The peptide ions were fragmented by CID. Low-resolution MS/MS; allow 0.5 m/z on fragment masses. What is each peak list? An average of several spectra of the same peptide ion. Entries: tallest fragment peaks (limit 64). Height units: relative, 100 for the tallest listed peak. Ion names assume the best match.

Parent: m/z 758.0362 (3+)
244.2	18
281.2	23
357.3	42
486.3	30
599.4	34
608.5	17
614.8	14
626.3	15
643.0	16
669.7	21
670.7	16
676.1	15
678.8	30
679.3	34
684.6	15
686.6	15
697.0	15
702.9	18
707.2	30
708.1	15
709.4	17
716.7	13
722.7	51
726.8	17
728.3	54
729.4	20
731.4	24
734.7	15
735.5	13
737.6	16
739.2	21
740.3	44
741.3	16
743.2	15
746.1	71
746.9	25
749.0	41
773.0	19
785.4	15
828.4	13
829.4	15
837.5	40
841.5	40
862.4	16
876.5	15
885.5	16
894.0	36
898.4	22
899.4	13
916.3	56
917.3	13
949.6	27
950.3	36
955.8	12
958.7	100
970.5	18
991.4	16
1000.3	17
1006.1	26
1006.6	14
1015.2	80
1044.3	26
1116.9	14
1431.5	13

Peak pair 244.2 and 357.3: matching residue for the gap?
Measured gap 113.1 versus residue mass 113.1: a match to leucine or isoleucine (L/I).

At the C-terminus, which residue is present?
Lysine, i.e. K.

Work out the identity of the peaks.
y2 +PK: 244.2
y3 +L: 357.3
y4 +E: 486.3
y5 +L: 599.4
y7 +LE: 841.5
y8 +E: 970.5
y11++ +NGS: 614.8
y12++ +Q: 679.3
y14++ +NV: 785.4
y17++ +SDQ: 950.3
b9: 916.3
b10 +Q: 1044.3
b12++ +NG: 608.5
b14 +SE: 1431.5
b14++: 716.7
b15++ +L: 773.0
b16++ +E: 837.5
b17++ +L: 894.0
b18++ +E: 958.7
b19++ +L: 1015.2
b13-H2O++: 643.0
b14-H2O++: 707.2
b16-H2O++: 828.4
b18-H2O++: 949.6
b19-H2O++: 1006.1
y6 or y13++: 728.3
b9 isotope: 917.3

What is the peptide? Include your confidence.
DGSLSDQNVQNGSELELELPK, probability 0.99

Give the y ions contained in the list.
y2, y3, y4, y5, y7, y8, y11, y12, y14 and y17.

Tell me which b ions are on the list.
b9, b10, b12, b14, b15, b16, b17, b18 and b19.

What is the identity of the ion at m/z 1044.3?
At m/z 1044.3 the ion is b10, which denotes the first 10 residues (DGSLSDQNVQ), charge 1+.

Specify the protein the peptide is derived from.
BAG family molecular chaperone regulator 1B (bag102, O59739), residues 94 to 114.